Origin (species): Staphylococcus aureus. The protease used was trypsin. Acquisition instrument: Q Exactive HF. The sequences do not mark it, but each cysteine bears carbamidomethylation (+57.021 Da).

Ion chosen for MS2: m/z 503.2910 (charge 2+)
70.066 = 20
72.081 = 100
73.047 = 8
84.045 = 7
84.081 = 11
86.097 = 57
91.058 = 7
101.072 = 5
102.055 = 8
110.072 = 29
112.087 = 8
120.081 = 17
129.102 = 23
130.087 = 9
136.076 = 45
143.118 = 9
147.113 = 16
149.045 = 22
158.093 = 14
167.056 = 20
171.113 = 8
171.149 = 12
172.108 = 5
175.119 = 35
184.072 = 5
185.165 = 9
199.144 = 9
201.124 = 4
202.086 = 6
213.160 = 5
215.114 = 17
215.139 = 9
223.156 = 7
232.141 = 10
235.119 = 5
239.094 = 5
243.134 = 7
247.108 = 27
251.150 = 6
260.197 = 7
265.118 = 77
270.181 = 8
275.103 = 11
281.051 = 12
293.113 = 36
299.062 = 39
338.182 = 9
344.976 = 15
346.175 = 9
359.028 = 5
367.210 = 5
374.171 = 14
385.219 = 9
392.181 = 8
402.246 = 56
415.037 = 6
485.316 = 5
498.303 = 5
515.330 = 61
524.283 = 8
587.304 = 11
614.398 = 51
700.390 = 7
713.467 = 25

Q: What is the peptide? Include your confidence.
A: {"EYVVIGLGR": "99%"}

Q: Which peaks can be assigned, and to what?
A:
imm(V)	72.08
imm(E-18)	84.05
imm(L/I)	86.10
a1	102.06
imm(R-17)	112.09
imm(Y)	136.08
internal IG-28	143.12
y1-17	158.09
internal IG	171.11
internal VV-28	171.15
y1	175.12
internal VI-28	185.17
internal VV	199.14
internal VI	213.16
y2-17	215.11
y2	232.14
a2	265.12
internal VIG	270.18
b2-18	275.10
b2	293.11
b3-18	374.17
y4-17	385.22
b3	392.18
y4	402.25
y5-17	498.30
y5	515.33
y6	614.40
y7	713.47

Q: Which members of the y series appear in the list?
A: y1, y2, y4, y5, y6 and y7.

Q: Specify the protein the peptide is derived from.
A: TrkA family potassium uptake protein (G0004_01555, A0A6B5TTI0), residues 4 to 12; it is shared, with other genes numbering 5.

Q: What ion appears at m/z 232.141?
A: m/z 232.141 is due to y2, that is, the last 2 residues (GR), charge 1+.

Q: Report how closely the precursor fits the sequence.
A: Referenced to the computed m/z of 503.2900, the error is +2.0 ppm.